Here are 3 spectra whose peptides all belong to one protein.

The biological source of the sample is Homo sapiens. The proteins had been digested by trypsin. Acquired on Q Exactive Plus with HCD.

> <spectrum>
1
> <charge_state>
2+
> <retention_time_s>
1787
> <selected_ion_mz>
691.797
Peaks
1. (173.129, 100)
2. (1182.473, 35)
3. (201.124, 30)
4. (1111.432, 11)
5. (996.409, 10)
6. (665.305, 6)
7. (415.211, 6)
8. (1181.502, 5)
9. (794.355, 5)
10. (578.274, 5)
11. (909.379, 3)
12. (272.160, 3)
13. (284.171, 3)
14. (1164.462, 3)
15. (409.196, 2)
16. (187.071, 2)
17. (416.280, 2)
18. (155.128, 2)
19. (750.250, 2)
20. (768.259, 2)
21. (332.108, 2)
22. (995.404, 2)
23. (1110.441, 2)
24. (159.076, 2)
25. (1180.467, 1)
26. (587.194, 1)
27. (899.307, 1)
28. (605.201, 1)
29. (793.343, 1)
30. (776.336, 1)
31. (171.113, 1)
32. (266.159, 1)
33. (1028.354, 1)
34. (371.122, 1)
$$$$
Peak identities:
y1 +K(+8.01) 155.128
y2 +E 284.171
y3 +M 415.211
y4 +Y 578.274
y5 +S 665.305
y6 +E 794.355
y7 +D 909.379
y8 +S 996.409
y9 +D 1111.432
y10 +A 1182.473
b2 +TV 201.124
b3 +A 272.160
y2-H2O 266.159
y6-H2O 776.336
y10-H2O 1164.462
a2 173.129
int AD-CO 159.076
int VA 171.113
int AD 187.071
int SDE 332.108
Possible sequences: {"TVADSDESYMEK(+8.01)": "99%"}

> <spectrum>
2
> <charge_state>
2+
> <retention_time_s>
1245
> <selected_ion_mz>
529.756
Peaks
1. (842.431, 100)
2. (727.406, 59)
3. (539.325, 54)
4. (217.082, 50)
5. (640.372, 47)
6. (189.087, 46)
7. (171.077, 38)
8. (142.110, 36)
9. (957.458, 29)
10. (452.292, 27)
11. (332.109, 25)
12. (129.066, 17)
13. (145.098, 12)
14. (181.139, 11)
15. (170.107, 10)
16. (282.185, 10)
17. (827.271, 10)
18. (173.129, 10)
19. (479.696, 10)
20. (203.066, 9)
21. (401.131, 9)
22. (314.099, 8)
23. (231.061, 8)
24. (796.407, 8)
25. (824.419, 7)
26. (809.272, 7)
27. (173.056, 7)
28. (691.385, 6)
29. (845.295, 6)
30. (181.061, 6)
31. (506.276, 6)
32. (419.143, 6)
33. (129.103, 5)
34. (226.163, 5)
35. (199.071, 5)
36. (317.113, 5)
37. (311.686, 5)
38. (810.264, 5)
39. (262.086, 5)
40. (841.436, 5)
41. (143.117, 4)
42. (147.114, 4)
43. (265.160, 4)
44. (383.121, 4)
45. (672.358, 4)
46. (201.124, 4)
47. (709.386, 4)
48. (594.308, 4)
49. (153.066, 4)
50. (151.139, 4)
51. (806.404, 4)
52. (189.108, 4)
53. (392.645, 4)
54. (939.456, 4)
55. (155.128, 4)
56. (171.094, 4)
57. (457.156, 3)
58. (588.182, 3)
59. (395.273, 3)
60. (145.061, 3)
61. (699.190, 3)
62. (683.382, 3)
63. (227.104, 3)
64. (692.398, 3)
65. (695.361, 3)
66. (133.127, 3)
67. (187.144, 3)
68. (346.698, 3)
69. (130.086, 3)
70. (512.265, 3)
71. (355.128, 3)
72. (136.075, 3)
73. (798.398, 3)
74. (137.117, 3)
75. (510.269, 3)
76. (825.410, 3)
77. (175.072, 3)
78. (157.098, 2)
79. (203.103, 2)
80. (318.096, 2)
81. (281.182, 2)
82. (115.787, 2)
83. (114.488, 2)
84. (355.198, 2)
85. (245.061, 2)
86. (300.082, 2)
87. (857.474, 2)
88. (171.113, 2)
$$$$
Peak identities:
y1 +R(+6.02) 181.139
y2 +T 282.185
y3 +L 395.273
y4 +G 452.292
y5 +S 539.325
y6 +T 640.372
y7 +S 727.406
y8 +D 842.431
y9 +D 957.458
b2 +TD 217.082
b3 +D 332.109
b4 +S 419.143
y2-NH3 265.160
y6-H2O++ 311.686
y7-H2O++ 355.198
y8-H2O 824.419
y8-NH3 825.410
y9-H2O 939.456
b2-H2O 199.071
b3-H2O 314.099
b4-H2O 401.131
a2 189.087
int GL-CO 143.117
int SG 145.061
int GL 171.113
int DS-CO 175.072
int DS 203.066
int DD 231.061
int DDS-H2O 300.082
int DDS 318.096
Possible sequences: {"TDDSTSGLTR(+6.02)": "99%"}

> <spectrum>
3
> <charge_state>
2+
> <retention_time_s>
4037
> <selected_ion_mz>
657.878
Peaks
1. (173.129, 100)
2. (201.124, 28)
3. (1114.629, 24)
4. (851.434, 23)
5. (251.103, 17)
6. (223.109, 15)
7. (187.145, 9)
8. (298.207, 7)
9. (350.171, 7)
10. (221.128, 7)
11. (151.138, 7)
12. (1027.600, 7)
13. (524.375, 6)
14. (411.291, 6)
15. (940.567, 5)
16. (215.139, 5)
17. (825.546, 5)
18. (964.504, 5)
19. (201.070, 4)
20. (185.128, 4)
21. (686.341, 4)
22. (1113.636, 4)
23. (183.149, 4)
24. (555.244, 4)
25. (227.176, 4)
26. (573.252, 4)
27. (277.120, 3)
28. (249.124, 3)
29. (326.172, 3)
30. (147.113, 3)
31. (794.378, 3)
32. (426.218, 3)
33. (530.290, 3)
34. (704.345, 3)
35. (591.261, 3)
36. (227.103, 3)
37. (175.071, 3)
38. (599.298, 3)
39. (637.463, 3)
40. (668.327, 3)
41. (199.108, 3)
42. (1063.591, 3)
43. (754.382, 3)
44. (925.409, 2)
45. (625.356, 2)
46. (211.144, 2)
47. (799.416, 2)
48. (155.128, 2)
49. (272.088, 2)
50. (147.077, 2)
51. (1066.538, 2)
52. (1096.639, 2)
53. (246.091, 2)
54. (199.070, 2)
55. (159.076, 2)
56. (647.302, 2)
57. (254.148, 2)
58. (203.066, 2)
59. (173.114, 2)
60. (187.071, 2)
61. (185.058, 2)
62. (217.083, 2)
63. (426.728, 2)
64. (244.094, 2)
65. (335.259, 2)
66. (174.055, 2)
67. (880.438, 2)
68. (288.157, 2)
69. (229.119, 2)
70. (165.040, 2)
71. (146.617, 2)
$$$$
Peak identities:
y1 +K(+4.03) 151.138
y2 +F 298.207
y3 +L 411.291
y4 +L 524.375
y5 +L 637.463
y7 +ST 825.546
y8 +D 940.567
y9 +S 1027.600
y10 +S 1114.629
b2 +SL 201.124
b3 +S 288.157
a2 173.129
int SS-CO 147.077
int SS 175.071
int SD-H2O 185.058
int TL-CO 187.145
int SD 203.066
int TL 215.139
int LL 227.176
Possible sequences: {"SLSSDSTLLLFK(+4.03)": "98%"}

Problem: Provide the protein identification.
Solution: Claspin (CLSPN, Q9HAW4).

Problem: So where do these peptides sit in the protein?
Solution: TVADSDESYMEK (106-117), SLSSDSTLLLFK (718-729), TDDSTSGLTR (1322-1331).

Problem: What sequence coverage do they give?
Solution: The peptides cover 34 of the 1339 residues, i.e. 3%.